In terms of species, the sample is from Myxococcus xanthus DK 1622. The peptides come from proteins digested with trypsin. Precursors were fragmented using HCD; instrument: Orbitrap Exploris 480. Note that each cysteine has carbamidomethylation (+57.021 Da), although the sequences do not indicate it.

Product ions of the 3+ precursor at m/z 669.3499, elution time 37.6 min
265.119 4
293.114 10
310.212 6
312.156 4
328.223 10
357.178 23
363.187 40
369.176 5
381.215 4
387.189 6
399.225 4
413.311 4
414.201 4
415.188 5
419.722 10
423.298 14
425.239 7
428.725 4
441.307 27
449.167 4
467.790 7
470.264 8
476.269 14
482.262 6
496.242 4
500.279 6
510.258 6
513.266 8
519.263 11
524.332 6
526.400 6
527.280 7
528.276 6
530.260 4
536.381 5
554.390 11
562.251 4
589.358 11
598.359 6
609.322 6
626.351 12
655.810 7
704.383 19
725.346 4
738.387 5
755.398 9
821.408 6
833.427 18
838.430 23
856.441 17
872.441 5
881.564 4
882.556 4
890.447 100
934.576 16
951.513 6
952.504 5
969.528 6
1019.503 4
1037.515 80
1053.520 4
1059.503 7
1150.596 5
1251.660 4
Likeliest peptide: INEIGVETLFGEDLISEK
Confidence: 0.99
Competing matches: -
Error: +1.2 ppm
Protein match: Uncharacterized protein (MXAN_5749, Q1D0D7)
Residues: 225-242
Protein's organism: Myxococcus xanthus
Precursor neutral mass: 2005.028 Da
Order not fixed by the main ion series: I1-E3, S16-K18
Fragment matches: {"363.19": "y(3)", "476.27": "y(4)", "589.36": "y(5)", "704.38": "y(6)", "833.43": "y(7)", "890.45": "y(8)", "1037.52": "y(9)", "519.26": "y(9)++", "1150.60": "y(10)", "1251.66": "y(11)", "357.18": "b(3)", "470.26": "b(4)", "527.28": "b(5)", "626.35": "b(6)", "755.40": "b(7)", "856.44": "b(8)", "969.53": "b(9)", "872.44": "y(8)-H2O", "1019.50": "y(9)-H2O", "510.26": "b(5)-NH3", "609.32": "b(6)-NH3", "838.43": "b(8)-H2O", "951.51": "b(9)-H2O", "952.50": "b(9)-NH3", "598.36": "a(6)", "387.19": "internal GVET", "399.23": "internal EIGV", "414.20": "internal NEIG", "449.17": "internal FGED"}